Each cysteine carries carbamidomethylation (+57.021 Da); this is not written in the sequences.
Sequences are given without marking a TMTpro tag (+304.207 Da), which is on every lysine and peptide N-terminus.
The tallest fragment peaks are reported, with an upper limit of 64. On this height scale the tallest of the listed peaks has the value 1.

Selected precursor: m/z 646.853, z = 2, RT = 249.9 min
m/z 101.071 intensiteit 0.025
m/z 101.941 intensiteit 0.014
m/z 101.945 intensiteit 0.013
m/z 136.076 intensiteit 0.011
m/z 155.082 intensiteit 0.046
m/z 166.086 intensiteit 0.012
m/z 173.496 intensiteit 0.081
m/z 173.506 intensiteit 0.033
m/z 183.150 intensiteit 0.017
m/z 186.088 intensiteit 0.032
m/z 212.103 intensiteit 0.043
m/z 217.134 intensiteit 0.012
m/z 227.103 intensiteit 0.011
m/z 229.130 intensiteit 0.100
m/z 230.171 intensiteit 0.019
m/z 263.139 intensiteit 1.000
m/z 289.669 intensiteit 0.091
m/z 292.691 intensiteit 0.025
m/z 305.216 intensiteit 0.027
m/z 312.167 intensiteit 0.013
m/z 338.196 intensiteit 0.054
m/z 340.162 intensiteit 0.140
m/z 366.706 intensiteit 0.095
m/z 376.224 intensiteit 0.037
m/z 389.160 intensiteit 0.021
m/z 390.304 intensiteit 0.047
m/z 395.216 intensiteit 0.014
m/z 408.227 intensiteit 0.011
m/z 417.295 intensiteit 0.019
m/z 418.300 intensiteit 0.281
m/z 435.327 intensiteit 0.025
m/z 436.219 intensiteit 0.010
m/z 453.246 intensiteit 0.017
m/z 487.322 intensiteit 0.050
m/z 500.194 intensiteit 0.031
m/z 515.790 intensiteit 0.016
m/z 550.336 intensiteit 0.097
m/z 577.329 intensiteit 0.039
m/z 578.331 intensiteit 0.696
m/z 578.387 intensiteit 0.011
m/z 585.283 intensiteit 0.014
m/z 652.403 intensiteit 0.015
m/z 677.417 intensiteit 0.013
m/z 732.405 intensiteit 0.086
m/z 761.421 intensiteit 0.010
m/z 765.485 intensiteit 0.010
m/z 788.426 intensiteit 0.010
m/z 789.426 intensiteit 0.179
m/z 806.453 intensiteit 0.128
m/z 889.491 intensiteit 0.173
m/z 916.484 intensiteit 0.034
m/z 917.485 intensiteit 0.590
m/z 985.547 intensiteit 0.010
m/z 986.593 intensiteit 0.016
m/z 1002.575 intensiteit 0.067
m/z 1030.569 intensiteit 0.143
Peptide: LCPGGQLPF, 0.99
Modifications: only the fixed ones; Formula: C53[13C]7H94N12[15N]2O15S; Observed mass: 1291.691 Da; Termini: one end was not made by the enzyme; Order taken from the database: P3-G4
Marked peaks: 101.071 = imm(Q) | 155.082 = internal PG | 166.086 = y1 | 186.088 = internal GQ | 212.103 = internal PGG | 263.139 = y2 | 305.216 = whole tag | 340.162 = internal PGGQ | 376.224 = y3 | 390.304 = a1 | 418.300 = b1 | 453.246 = internal PGGQL | 550.336 = a2 | 578.331 = b2 | 732.405 = b4 | 789.426 = b5 | 889.491 = a6 | 917.485 = b6 | 1002.575 = a7 | 1030.569 = b7

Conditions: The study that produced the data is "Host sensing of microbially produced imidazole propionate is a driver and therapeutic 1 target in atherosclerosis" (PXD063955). The sample originates from Mus musculus. The digestion used trypsin. MS/MS on Orbitrap Fusion, fragmentation by HCD.